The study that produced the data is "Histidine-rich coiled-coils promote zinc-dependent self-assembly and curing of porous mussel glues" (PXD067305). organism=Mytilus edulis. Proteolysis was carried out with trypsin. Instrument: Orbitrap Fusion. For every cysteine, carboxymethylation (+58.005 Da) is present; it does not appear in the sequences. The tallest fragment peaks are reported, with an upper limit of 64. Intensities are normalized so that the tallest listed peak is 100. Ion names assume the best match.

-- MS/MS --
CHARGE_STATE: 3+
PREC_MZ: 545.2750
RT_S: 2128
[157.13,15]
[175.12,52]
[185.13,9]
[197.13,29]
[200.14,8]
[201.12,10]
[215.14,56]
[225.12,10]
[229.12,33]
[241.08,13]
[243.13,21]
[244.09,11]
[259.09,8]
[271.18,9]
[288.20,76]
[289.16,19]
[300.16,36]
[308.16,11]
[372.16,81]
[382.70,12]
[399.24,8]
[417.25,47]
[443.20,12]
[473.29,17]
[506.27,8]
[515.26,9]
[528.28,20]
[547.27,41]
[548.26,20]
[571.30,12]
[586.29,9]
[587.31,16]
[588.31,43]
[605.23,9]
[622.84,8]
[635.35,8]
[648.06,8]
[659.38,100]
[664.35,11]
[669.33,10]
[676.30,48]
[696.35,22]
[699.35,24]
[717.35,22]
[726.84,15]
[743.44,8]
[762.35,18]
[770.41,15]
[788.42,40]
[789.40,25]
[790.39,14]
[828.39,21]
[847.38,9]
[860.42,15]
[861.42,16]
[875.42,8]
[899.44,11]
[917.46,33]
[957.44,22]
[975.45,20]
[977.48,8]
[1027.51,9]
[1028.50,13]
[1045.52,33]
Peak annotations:
175.12 y1 +R
288.20 y2 +I
417.25 y3 +E
659.38 y5 +LE
788.42 y6 +E
917.46 y7 +E
1045.52 y8 +Q
587.31 y9++ +K
696.35 y11++ +M(+15.99)A
243.13 b2 +EL
717.35 b6
975.45 b8 +EE
271.18 y2-NH3
399.24 y3-H2O
528.28 y4-H2O
770.41 y6-H2O
899.44 y7-H2O
1027.51 y8-H2O
1028.50 y8-NH3
664.35 y11-CH4SO++
225.12 b2-H2O
372.16 b3-H2O
443.20 b4-H2O
571.30 b5-H2O
699.35 b6-H2O
828.39 b7-H2O
957.44 b8-H2O
215.14 a2
200.14 AK internal
241.08 EE-H2O internal
259.09 EE internal
Suggested sequence: ELM(+15.99)AKQEELEEIR
Probability correct: 99%
Close rivals: none
Modifications: oxidation on M3 | Monoisotopic mass: 1632.8029 Da | Matched intensity: 60% | From protein: Paramyosin (MEDL_24660, A0A8S3RM96) | Location: 304-316 | Precursor neutral mass: 1632.803 Da